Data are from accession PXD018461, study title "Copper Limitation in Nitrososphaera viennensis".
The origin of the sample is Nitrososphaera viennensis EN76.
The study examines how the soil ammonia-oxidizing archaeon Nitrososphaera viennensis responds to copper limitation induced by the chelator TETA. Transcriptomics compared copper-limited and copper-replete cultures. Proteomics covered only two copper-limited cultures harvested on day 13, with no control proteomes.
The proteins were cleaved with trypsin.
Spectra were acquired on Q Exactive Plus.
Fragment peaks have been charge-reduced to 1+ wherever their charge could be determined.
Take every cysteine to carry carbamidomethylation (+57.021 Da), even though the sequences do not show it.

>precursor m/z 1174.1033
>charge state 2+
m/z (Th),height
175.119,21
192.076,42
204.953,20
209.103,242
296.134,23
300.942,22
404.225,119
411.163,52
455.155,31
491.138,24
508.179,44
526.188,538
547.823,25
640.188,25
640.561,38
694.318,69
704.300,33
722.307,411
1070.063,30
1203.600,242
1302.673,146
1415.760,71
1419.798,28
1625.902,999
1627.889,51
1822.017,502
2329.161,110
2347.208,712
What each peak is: 175.119 (y1 +R); 404.225 (y4 +ASA); 1203.600 (y12); 1302.673 (y13 +V); 1415.760 (y14 +L); 1625.902 (y16 +PL); 1822.017 (y18 +PV); 1070.063 (y21(2+) +SDD); 209.103 (b2 +AH); 296.134 (b3 +S); 411.163 (b4 +D); 526.188 (b5 +D); 722.307 (b7 +PV); 508.179 (b5-18); 704.300 (b7-18); 694.318 (a7); 2347.208 (prec); 455.155 (int(HSDD))
Hits: {"AHSDDPVPLLVSGNGIKQDASAR": 0.90}
Mods: none
Theoretical neutral mass: 2346.1928 Da
Mass error: -0.3 ppm
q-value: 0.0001
Protein's organism: Nitrososphaera viennensis